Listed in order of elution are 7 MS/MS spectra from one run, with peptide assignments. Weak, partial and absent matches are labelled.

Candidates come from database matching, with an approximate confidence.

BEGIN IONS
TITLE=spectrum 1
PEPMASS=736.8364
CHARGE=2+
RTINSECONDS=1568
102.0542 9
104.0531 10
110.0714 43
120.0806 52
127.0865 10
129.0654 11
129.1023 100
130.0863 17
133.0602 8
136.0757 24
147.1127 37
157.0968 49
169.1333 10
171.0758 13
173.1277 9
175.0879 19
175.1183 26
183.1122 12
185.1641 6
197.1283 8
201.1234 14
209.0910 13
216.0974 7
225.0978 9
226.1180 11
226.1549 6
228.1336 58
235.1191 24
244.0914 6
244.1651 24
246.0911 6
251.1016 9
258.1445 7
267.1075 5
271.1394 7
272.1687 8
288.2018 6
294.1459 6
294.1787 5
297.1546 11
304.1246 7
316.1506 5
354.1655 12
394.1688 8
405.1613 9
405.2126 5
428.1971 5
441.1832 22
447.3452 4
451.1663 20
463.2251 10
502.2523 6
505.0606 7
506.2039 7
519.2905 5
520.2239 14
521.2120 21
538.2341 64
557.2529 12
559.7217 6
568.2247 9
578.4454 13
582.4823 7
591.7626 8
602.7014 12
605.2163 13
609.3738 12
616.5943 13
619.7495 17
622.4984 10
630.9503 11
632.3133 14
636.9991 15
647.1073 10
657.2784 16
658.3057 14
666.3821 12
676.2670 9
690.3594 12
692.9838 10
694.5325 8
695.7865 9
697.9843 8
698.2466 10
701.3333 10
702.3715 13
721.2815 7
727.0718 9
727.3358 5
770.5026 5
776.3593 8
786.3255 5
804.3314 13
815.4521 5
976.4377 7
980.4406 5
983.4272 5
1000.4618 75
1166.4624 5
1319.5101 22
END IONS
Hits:
1. GVAMNPVEHPHGGGN, near certain
Explained peaks: 102.0542 -> imm. E, 104.0531 -> imm. M, 110.0714 -> imm. H, 129.1023 -> a2, 133.0602 -> y1, 157.0968 -> b2, 228.1336 -> b3, 304.1246 -> y4, 441.1832 -> y5, 463.2251 -> internal-PVEH, 521.2120 -> y6-NH3, 538.2341 -> y6, 786.3255 -> y8-H2O, 804.3314 -> y8, 983.4272 -> y10-NH3, 1000.4618 -> y10

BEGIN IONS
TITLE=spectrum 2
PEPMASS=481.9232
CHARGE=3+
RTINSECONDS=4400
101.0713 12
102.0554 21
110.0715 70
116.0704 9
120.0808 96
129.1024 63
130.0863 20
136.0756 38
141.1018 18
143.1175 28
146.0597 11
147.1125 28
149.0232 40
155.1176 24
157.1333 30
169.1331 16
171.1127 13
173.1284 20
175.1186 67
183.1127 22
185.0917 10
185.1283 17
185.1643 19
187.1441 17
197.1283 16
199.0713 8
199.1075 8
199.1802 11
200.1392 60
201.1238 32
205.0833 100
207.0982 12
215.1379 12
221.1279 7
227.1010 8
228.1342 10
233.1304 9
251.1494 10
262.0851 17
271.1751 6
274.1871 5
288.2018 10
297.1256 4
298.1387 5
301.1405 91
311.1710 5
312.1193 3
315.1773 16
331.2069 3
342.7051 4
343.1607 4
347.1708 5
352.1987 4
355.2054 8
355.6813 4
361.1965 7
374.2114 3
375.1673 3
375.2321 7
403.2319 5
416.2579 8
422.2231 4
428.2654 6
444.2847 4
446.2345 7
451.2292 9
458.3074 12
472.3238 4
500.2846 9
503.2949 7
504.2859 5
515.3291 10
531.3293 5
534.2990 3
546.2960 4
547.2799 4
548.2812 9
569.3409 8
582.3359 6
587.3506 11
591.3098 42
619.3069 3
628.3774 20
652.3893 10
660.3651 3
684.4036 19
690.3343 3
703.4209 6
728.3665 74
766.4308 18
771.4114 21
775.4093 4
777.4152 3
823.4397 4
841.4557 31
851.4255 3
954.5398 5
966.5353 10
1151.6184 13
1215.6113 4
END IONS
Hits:
1. NIGGM[Oxidation]ILHSELSR as its M+1 isotope, very likely
Explained peaks: 102.0554 -> imm. E, 110.0715 -> imm. H, 175.1186 -> y1, 200.1392 -> a2, 228.1342 -> b2, 262.0851 -> internal-GGM[Oxidation], 355.6813 -> y6-H2O 2+, 374.2114 -> internal-M[Oxidation]IL, 375.1673 -> internal-IGGM[Oxidation], 375.2321 -> y3, 504.2859 -> y4, 591.3098 -> y5, 728.3665 -> y6, 823.4397 -> y7-H2O, 841.4557 -> y7, 954.5398 -> y8, 1151.6184 -> y11-CH4SO, 1215.6113 -> y11

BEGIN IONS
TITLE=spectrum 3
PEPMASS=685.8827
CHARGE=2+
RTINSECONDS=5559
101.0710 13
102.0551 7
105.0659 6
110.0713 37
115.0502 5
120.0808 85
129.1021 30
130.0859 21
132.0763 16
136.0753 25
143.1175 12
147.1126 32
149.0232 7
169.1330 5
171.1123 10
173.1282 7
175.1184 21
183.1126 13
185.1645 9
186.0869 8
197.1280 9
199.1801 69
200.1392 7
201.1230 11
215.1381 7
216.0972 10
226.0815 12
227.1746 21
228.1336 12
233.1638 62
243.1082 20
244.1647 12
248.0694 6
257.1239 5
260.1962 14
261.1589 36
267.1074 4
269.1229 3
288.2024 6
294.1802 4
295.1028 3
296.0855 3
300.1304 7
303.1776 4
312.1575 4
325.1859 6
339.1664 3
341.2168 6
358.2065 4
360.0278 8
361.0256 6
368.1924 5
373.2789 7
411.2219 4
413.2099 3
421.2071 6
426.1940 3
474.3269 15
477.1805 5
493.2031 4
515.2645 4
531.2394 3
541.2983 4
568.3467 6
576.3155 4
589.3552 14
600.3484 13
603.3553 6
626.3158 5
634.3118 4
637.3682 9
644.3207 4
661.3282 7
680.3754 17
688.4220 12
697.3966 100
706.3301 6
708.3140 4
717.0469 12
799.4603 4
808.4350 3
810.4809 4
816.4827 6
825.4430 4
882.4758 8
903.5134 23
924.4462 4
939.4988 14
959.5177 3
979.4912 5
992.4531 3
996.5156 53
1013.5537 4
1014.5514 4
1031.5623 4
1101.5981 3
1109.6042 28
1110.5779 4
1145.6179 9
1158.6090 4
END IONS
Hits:
1. LFLGGGQPPSIQR as its M+1 isotope, near certain
Explained peaks: 101.0710 -> imm. Q, 120.0808 -> imm. F, 175.1184 -> y1, 228.1336 -> internal-LGG, 233.1638 -> a2, 243.1082 -> internal-GGQ, 261.1589 -> b2, 300.1304 -> internal-GGGQ, 303.1776 -> y2, 600.3484 -> y5, 680.3754 -> y6-NH3, 697.3966 -> y6, 808.4350 -> y7-NH3, 882.4758 -> y8, 939.4988 -> y9, 979.4912 -> y10-NH3, 996.5156 -> y10, 1109.6042 -> y11

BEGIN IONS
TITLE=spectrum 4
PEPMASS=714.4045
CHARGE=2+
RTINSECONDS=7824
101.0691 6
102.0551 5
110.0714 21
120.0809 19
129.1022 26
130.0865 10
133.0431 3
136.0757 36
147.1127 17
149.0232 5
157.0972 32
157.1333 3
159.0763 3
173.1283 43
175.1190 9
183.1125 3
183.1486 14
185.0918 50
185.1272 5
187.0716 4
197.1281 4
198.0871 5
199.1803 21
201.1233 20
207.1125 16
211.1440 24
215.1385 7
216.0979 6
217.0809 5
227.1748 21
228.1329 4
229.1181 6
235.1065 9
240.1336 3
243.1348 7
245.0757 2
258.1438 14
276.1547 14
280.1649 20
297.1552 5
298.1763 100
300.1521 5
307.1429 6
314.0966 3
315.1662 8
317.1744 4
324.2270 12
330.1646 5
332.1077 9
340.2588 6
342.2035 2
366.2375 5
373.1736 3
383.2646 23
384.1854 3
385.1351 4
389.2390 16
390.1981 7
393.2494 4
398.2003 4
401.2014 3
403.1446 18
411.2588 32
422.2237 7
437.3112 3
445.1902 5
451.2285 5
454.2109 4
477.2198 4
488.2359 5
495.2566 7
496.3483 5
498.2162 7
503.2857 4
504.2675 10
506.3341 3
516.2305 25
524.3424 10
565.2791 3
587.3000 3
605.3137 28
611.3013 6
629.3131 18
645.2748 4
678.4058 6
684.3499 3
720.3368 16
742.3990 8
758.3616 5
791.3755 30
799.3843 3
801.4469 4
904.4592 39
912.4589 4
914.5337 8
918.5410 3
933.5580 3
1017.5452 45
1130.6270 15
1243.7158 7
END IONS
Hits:
1. SPLIILADTDIEK, likely
Explained peaks: 102.0551 -> imm. E, 129.1022 -> y1-H2O, 130.0865 -> y1-NH3, 147.1127 -> y1, 157.0972 -> a2, 157.1333 -> internal-LA-CO, 159.0763 -> internal-AD-CO, 183.1486 -> internal-PL-CO, 185.0918 -> b2, 185.1272 -> internal-LA, 187.0716 -> internal-AD, 199.1803 -> internal-LI-CO, 201.1233 -> internal-DI-CO, 211.1440 -> internal-PL, 215.1385 -> internal-IE-CO, 217.0809 -> internal-DT, 227.1748 -> internal-LI, 229.1181 -> internal-DI, 243.1348 -> internal-IE, 258.1438 -> y2-H2O, 276.1547 -> y2, 280.1649 -> b3-H2O, 298.1763 -> b3, 314.0966 -> internal-DTD-H2O, 324.2270 -> internal-PLI, 330.1646 -> internal-TDI, 332.1077 -> internal-DTD, 340.2588 -> internal-LII, 383.2646 -> a4, 389.2390 -> y3, 393.2494 -> b4-H2O, 401.2014 -> internal-LADT, 403.1446 -> internal-ADTD, 411.2588 -> b4, 437.3112 -> internal-PLII, 445.1902 -> internal-DTDI, 496.3483 -> a5, 504.2675 -> y4, 506.3341 -> b5-H2O, 524.3424 -> b5, 587.3000 -> y5-H2O, 605.3137 -> y5, 720.3368 -> y6, 791.3755 -> y7, 904.4592 -> y8, 1017.5452 -> y9, 1130.6270 -> y10, 1243.7158 -> y11

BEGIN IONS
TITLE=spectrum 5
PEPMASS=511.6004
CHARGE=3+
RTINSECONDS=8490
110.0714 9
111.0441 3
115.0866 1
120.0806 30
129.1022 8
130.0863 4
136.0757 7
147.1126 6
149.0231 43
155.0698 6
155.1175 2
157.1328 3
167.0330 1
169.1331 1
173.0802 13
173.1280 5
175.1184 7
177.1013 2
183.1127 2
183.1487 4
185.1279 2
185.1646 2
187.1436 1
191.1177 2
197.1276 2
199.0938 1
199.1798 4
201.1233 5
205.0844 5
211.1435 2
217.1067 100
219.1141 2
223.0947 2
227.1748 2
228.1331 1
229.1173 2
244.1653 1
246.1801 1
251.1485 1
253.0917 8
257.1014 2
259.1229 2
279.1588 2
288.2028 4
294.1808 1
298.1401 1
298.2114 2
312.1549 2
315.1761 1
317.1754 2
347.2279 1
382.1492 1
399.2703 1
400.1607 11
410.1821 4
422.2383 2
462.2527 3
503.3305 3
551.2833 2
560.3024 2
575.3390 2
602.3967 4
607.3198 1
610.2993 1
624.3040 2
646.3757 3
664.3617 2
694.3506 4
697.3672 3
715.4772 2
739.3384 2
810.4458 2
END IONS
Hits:
1. DHFPLEFAIDTVK as its M+1 isotope, near certain
Explained peaks: 110.0714 -> imm. H, 120.0806 -> imm. F, 129.1022 -> y1-H2O, 130.0863 -> y1-NH3, 147.1126 -> y1, 246.1801 -> y2, 253.0917 -> b2, 315.1761 -> y6-NH3 2+, 347.2279 -> y3, 382.1492 -> b3-H2O, 400.1607 -> b3, 462.2527 -> y4, 575.3390 -> y5, 610.2993 -> b5, 646.3757 -> y6, 739.3384 -> b6

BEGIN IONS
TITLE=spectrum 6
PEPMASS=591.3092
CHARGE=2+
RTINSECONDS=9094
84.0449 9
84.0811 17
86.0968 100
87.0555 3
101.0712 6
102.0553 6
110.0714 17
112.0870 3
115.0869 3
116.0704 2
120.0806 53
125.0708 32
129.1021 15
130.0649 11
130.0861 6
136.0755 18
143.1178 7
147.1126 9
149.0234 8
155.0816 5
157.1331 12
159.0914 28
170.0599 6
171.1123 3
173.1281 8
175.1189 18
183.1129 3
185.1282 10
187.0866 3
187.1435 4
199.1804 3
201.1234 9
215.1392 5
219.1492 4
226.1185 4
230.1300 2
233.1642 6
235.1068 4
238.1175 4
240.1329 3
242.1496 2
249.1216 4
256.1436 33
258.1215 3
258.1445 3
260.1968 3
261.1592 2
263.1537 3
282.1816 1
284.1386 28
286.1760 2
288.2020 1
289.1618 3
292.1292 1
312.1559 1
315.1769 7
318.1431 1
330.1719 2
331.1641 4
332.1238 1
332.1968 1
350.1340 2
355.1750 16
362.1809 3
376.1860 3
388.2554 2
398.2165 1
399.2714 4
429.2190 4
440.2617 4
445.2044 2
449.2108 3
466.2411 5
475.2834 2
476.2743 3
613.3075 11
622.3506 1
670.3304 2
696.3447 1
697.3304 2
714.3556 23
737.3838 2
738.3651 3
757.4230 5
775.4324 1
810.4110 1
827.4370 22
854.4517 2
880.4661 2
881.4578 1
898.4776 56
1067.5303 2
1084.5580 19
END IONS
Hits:
1. PWALTFSFGR, near certain
Explained peaks: 86.0968 -> imm. L/I, 112.0870 -> imm. R-NH3, 120.0806 -> imm. F, 157.1331 -> internal-AL-CO, 159.0914 -> imm. W, 175.1189 -> y1, 185.1282 -> internal-AL, 187.1435 -> internal-LT-CO, 215.1392 -> internal-LT, 230.1300 -> internal-WA-CO, 235.1068 -> internal-FS, 249.1216 -> internal-TF, 256.1436 -> a2, 258.1215 -> internal-WA, 284.1386 -> b2, 286.1760 -> internal-ALT, 292.1292 -> internal-SFG, 355.1750 -> b3, 362.1809 -> y3-NH3, 449.2108 -> y4-NH3, 466.2411 -> y4, 613.3075 -> y5, 696.3447 -> y6-H2O, 697.3304 -> y6-NH3, 714.3556 -> y6, 810.4110 -> y7-NH3, 827.4370 -> y7, 880.4661 -> y8-H2O, 881.4578 -> y8-NH3, 898.4776 -> y8, 1067.5303 -> y9-NH3, 1084.5580 -> y9

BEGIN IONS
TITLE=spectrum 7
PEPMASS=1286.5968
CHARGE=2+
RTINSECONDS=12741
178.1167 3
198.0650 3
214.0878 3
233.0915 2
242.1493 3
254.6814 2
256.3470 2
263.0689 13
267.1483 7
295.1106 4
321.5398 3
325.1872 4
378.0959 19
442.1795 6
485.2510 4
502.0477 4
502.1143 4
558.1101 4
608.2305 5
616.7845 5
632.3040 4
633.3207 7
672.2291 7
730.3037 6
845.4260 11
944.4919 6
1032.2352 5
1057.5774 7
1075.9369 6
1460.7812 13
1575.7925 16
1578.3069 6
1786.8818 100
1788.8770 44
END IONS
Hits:
1. FFM[Oxidation]DDIPDDTGMILVNVFYFR as its M+1 isotope, very likely
Explained peaks: 263.0689 -> internal-M[Oxidation]D, 267.1483 -> a2, 295.1106 -> internal-FM[Oxidation], 378.0959 -> internal-M[Oxidation]DD, 442.1795 -> b3, 485.2510 -> y3, 608.2305 -> b5-CH4SO, 672.2291 -> b5, 845.4260 -> y6, 944.4919 -> y7, 1057.5774 -> y8, 1786.8818 -> y15

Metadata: This sample is of Schistosoma mansoni origin. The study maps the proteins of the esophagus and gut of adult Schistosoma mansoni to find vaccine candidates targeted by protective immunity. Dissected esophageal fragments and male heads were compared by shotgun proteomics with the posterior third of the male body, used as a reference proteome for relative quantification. Conditions of this sample: material: male posterior third (back end); time: adult, 45 days after mouse infection; sex: male. Digestion: trypsin.